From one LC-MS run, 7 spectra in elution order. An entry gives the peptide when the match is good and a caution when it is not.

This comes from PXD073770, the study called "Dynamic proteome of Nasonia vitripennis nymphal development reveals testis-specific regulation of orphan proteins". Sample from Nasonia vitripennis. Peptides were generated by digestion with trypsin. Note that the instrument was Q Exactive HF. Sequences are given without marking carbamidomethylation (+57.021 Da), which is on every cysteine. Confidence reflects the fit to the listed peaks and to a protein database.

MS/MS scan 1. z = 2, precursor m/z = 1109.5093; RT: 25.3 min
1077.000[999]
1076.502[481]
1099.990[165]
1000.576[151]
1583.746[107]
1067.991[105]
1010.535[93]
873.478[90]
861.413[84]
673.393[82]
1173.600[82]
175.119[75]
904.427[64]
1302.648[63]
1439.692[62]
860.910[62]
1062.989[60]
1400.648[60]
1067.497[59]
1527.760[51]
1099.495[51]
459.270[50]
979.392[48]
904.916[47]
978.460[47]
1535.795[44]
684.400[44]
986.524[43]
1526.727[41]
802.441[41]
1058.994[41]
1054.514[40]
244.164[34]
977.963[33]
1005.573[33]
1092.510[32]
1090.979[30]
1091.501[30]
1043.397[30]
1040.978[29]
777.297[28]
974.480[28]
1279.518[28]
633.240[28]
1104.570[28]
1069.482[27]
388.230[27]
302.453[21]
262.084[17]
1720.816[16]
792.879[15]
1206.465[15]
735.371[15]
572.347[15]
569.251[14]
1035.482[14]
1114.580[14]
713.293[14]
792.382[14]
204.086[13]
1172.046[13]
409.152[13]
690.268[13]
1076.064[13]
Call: M[Oxidation]NFSHGSHEYHAETIANVR via the M+2 peak (prob. 99%)
Share of listed intensity explained: 72%
Backbone bonds with an ion: 16 of 18
Annotation: 175.119 y1+, 262.084 b2+, 388.230 y3+, 409.152 b3+, 459.270 y4+, 572.347 y5+, 633.240 b5+, 673.393 y6+, 690.268 b6+, 777.297 b7+, 792.382 y14++, 792.879 y14++ isotope, 802.441 y7+, 860.910 y15++, 861.413 y15++ isotope, 873.478 y8+, 904.427 y16++, 977.963 y17++, 978.460 y17++ isotope, 1010.535 y9+, 1043.397 b9+, 1076.502 p-CH4SO++, 1077.000 p-CH4SO++ isotope, 1099.495 p-H2O++, 1099.990 p-NH3++, 1173.600 y10+, 1206.465 b10+, 1279.518 b11-CH4SO+, 1302.648 y11+, 1439.692 y12+, 1526.727 y13+, 1583.746 y14+, 1720.816 y15+

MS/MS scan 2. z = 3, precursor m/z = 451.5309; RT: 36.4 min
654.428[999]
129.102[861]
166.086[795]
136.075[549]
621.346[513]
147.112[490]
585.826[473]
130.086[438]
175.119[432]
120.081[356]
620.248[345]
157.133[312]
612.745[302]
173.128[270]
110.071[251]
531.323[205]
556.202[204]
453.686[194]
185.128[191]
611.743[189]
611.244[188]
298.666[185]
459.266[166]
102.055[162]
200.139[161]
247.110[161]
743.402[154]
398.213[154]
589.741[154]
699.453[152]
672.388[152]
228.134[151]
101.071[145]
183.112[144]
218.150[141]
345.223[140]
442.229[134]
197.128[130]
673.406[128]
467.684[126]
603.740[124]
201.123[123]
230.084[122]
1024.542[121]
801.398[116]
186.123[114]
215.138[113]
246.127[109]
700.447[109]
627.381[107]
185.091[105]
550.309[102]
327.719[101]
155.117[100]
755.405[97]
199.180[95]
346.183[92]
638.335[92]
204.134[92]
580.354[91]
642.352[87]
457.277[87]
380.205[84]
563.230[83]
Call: INVYYNEASGGK plus a calcium ion in place of two protons (+37.947 Da), site not determined (prob. 30%)
Annotation: 129.102 y1-H2O+, 130.086 y1-NH3+, 136.075 Y immonium, 147.112 y1+, 166.086 y4-NH3++, 186.123 y2-H2O+, 200.139 a2+, 204.134 y2+, 228.134 b2+, 563.230 y10++, 611.244 y11-H2O++, 611.743 y11-NH3++, 620.248 y11++

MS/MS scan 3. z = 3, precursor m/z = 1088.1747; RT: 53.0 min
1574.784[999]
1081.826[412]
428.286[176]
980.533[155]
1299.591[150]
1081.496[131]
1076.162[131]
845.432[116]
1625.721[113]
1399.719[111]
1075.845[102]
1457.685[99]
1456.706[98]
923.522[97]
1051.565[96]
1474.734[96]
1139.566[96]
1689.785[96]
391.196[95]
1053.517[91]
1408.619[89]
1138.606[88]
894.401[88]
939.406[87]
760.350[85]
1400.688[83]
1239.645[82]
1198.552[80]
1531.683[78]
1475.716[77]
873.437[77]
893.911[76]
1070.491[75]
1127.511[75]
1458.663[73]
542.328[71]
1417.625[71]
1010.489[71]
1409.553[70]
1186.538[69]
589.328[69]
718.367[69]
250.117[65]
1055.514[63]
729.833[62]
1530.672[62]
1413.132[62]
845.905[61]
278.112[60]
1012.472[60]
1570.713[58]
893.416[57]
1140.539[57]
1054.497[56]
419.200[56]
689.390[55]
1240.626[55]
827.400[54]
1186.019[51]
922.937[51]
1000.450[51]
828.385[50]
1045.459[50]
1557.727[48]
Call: QGLHGFHIHEFGDNTNGCTSAGPHFNPLAK via the M+2 peak (prob. 65%); QGLHGFHIHEFGDNTN[Deamidated]GCTSAGPHFNPLAK via the M+1 peak (prob. 15%); Q[Deamidated]GLHGFHIHEFGDNTNGCTSAGPHFNPLAK via the M+1 peak (prob. 5%)
Annotation (first sequence): 419.200 b4-NH3+, 428.286 y4+, 542.328 y5+, 689.390 y6+, 729.833 b13-NH3++, 760.350 b7-NH3+, 827.400 y16-H2O++, 845.905 b15++, 873.437 b8-NH3+, 893.416 y17++, 893.911 b16-H2O++, 894.401 b16-NH3++, 923.522 y8+, 980.533 y9+, 1010.489 b9-NH3+, 1051.565 y10+, 1081.496 p-H2O+++, 1081.826 p-NH3+++, 1138.606 y11+, 1186.019 y22++, 1239.645 y12+, 1408.619 b26-NH3++, 1413.132 y26++, 1456.706 y14+, 1457.685 b13-H2O+, 1458.663 b13-NH3+, 1557.727 b29++, 1570.713 y15+

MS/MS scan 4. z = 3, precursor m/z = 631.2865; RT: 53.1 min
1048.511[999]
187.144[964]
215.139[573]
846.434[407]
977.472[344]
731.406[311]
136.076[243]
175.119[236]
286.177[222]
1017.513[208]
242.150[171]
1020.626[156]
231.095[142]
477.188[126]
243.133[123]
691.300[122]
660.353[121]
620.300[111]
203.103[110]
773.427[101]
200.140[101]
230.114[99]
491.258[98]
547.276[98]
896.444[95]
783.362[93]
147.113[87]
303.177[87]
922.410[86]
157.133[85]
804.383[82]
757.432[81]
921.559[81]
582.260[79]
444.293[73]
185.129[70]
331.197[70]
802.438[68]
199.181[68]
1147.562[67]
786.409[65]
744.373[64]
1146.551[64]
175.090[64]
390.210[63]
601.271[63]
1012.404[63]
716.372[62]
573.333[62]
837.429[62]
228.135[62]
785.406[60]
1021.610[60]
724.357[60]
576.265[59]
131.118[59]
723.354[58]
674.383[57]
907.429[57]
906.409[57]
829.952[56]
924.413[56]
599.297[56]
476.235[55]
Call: SRYDSIDSYLSEQGDR via the M+1 peak (prob. 75%)
Annotation: 136.076 Y immonium, 175.119 y1+, 691.300 y6+, 804.383 y7+, 906.409 b8-H2O+, 924.413 b8+

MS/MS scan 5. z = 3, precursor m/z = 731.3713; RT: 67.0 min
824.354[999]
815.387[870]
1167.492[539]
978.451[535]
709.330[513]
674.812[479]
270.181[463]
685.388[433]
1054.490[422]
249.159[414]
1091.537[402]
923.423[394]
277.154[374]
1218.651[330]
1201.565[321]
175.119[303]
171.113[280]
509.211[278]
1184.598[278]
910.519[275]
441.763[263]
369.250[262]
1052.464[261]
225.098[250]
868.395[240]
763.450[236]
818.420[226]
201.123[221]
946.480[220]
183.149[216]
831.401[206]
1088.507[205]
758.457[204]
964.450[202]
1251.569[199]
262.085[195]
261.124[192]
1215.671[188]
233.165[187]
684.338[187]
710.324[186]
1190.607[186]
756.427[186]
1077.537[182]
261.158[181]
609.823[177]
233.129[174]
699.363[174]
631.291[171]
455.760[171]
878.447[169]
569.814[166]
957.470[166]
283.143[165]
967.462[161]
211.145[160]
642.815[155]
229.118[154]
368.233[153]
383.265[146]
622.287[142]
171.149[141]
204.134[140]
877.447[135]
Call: SHKPSIIFIDEVDSLCSSR via the M+2 peak (prob. 99%)
Share of listed intensity explained: 25%
Backbone bonds with an ion: 10 of 18
Annotation: 175.119 y1+, 225.098 b2+, 455.760 b8++, 509.211 y4+, 569.814 b10++, 709.330 y6+, 763.450 b7+, 824.354 y7+, 910.519 b8+, 923.423 y8+, 1052.464 y9+, 1167.492 y10+

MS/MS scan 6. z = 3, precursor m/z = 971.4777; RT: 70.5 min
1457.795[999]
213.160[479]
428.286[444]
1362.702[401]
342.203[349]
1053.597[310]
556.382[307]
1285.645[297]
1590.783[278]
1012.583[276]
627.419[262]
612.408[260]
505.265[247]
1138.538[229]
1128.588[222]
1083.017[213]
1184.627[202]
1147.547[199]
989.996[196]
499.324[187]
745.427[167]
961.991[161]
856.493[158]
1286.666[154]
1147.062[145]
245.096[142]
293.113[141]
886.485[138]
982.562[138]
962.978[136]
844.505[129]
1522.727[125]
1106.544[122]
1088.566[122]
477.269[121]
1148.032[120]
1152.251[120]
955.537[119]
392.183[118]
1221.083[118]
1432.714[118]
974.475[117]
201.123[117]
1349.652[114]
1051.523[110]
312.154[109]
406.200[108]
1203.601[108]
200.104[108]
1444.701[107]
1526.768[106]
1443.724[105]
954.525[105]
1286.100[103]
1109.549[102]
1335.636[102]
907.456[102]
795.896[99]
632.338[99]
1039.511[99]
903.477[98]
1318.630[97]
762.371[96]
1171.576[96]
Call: IVEYLQSMNEISAM[Oxidation]TGDGVNDAPALKK via the M+2 peak (prob. 90%)
Share of listed intensity explained: 35%
Backbone bonds with an ion: 13 of 26
Annotation: 213.160 b2+, 342.203 b3+, 392.183 internal-VEY, 406.200 internal-EYL, 477.269 a4+, 505.265 b4+, 556.382 y5+, 627.419 y6+, 795.896 y16++, 856.493 y8+, 1012.583 y10+, 1039.511 y20++, 1083.017 y21++, 1138.538 y22-NH3++, 1147.062 y22++, 1184.627 y12+, 1203.601 y23++, 1349.652 y25++, 1432.714 y14+, 1590.783 y16+

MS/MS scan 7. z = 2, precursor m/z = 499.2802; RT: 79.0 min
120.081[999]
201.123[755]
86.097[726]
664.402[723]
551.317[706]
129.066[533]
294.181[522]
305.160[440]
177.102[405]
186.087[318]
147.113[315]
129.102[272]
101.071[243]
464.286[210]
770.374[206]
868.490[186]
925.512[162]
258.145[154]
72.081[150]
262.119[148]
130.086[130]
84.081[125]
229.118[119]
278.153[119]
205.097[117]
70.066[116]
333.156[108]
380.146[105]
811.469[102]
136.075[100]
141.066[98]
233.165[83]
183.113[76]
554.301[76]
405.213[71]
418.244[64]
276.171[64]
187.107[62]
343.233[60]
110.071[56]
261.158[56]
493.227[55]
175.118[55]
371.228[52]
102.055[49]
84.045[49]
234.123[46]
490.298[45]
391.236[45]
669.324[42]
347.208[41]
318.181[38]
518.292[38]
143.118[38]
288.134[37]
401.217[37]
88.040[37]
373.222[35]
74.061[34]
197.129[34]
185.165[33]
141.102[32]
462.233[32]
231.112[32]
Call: AGGFLSGIFK via the M+1 peak (prob. 99%)
Share of listed intensity explained: 80%
Backbone bonds with an ion: 8 of 9
Annotation: 84.081 K-NH3 immonium, 86.097 L/I immonium, 101.071 a2+, 120.081 F immonium, 129.066 b2+, 129.102 y1-H2O+, 130.086 y1-NH3+, 147.113 y1+, 177.102 internal-GF-CO, 183.113 internal-LS-H2O, 186.087 b3+, 201.123 internal-LS, 205.097 internal-GF, 233.165 internal-FL-CO, 258.145 internal-LSG, 261.158 internal-FL, 262.119 internal-GGF, 276.171 y2-H2O+, 294.181 y2+, 305.160 a4+, 318.181 internal-GFL, 333.156 b4+, 371.228 internal-LSGI, 405.213 internal-GFLS, 464.286 y4+, 551.317 y5+, 664.402 y6+, 811.469 y7+, 868.490 y8+, 925.512 y9+